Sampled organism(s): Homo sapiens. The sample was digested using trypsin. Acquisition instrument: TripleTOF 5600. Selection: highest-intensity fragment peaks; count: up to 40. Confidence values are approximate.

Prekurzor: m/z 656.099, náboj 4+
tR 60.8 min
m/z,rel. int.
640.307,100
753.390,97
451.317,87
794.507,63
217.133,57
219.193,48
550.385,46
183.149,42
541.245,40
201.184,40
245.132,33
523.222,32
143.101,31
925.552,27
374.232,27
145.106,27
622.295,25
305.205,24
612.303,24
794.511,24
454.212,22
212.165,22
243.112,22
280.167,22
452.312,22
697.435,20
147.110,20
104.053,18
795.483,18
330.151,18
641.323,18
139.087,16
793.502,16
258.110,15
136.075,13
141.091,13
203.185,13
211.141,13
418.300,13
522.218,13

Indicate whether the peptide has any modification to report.
Yes; an iTRAQ 8-plex tag on the N-terminus, methylthio (MMTS) blocking on C1 and an iTRAQ 8-plex tag on K17.

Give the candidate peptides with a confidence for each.
(itraq8)-C(mmts)SVLPLSQNQEFMPFVK(itraq8) (prob. 0.99)

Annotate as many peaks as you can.
mz,ion
104.053,immonium M
183.149,internal-LP-CO
211.141,internal-LP
258.110,internal-QE
451.317,y(1)
454.212,b(1)
523.222,b(2)-H2O
541.245,b(2)
550.385,y(2)
622.295,b(3)-H2O
640.307,b(3)
753.390,b(4)
794.507,y(4)
925.552,y(5)

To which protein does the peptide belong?
Glycine--tRNA ligase (GARS1, P41250), residues 616 to 632.

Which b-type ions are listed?
b1, b2, b3 and b4.